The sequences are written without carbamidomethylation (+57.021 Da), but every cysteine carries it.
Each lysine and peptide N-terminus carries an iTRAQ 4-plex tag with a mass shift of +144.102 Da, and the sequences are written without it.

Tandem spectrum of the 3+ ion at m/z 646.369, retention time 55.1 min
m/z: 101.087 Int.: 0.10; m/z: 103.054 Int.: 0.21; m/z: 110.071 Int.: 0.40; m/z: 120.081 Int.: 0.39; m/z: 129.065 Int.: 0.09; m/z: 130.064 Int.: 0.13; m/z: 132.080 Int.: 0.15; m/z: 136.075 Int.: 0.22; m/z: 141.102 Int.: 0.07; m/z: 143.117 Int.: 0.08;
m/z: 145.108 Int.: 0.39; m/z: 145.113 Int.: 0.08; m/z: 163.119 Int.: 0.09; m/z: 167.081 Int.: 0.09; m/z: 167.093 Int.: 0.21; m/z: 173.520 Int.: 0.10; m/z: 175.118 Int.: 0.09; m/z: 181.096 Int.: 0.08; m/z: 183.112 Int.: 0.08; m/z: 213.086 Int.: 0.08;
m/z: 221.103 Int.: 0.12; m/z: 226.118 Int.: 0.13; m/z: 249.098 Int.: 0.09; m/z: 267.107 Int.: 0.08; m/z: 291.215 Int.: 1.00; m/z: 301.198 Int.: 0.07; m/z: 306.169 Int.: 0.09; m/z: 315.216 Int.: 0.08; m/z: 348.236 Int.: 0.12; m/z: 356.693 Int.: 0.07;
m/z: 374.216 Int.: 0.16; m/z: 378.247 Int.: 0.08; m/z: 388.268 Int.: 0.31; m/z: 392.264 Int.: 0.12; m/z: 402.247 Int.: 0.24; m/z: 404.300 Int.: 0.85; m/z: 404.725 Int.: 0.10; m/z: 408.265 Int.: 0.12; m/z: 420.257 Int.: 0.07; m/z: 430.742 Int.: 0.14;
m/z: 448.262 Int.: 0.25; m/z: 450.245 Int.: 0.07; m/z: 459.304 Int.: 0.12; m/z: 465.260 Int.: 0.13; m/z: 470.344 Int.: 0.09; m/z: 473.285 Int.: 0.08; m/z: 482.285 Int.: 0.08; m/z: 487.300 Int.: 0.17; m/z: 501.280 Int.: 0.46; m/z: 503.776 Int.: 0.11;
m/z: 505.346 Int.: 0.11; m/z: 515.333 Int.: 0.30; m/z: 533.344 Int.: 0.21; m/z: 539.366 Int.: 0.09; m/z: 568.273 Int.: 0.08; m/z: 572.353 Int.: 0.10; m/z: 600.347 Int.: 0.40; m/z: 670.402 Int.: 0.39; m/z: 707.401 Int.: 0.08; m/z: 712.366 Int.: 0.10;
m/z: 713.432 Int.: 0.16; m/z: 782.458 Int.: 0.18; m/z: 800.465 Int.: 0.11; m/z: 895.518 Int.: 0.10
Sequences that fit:
  VEQVLSLEPQHELK (99%)
Formula: C81[13C]6H145N21[15N]2O26
Monoisotopic mass: 1936.0873 Da
Matched intensity: 52%
Cleavages seen: 9 of 13
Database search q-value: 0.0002
Residues the ladder does not order: V1-Q3, L7-E8, P9-Q10
Annotation: {"110.071": "immonium H", "145.108": "intact tag", "226.118": "int. PQ", "249.098": "int. HE-H2O", "267.107": "int. HE", "291.215": "y1", "404.300": "y2", "448.262": "y6^2", "473.285": "a3", "501.280": "b3", "503.776": "y7-H2O^2", "515.333": "y3-H2O", "533.344": "y3", "572.353": "a4", "600.347": "b4", "670.402": "y4", "713.432": "b5", "782.458": "b6-H2O", "800.465": "b6", "895.518": "y6"}

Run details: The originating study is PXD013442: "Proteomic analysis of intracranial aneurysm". The analysed material came from Homo sapiens. Peptides were produced with trypsin as the protease. Which instrument and fragmentation? LTQ Orbitrap and HCD.